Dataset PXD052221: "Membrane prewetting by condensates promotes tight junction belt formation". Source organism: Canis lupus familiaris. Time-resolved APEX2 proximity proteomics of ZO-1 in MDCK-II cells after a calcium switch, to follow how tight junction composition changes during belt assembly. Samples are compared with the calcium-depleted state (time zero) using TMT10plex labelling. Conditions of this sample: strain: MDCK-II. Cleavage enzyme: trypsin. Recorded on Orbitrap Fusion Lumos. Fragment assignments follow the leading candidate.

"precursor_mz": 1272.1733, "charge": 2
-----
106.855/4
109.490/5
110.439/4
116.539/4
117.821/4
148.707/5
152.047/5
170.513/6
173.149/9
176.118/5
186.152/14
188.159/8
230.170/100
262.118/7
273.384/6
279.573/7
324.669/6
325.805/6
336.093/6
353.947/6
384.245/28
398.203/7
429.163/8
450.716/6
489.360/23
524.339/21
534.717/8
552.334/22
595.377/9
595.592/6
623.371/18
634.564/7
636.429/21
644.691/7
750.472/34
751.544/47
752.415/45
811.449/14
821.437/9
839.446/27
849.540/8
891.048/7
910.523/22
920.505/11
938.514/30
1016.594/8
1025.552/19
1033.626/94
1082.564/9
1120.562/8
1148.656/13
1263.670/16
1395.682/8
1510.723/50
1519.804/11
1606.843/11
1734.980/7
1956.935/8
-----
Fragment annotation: 230.170 = tag ion, 1033.626 = y7, 1510.723 = b14, 752.415 = b6, 750.472 = y4, 938.514 = b8, 384.245 = b2, 839.446 = b7, 489.360 = y2, 552.334 = b4, 910.523 = a8, 636.429 = y3, 524.339 = a4, 1025.552 = b9, 623.371 = b5, 1263.670 = precursor-17(2+), 811.449 = a7, 1148.656 = y8, 920.505 = b8-18, 821.437 = b7-18, 595.377 = a5, 1082.564 = b10, 1016.594 = y7-17, 429.163 = PSED internal, 849.540 = y5, 398.203 = PSVN internal, 262.118 = NF internal
Best hit: (tmt)-PGPAAESVSGPSEDPSVNFLK(tmt)
Estimated probability: 99%
PTMs: a TMT 6/10/11-plex tag on the N-terminus and a TMT 6/10/11-plex tag on K21 | Chemical formula: C107[13C]8H181N25[15N]2O37 | Theoretical neutral mass: 2542.3321 Da | Matched intensity: 73% | Residues the ladder does not order: P1-G2, P3-A4, P11-E13, P15-S16, L20-K21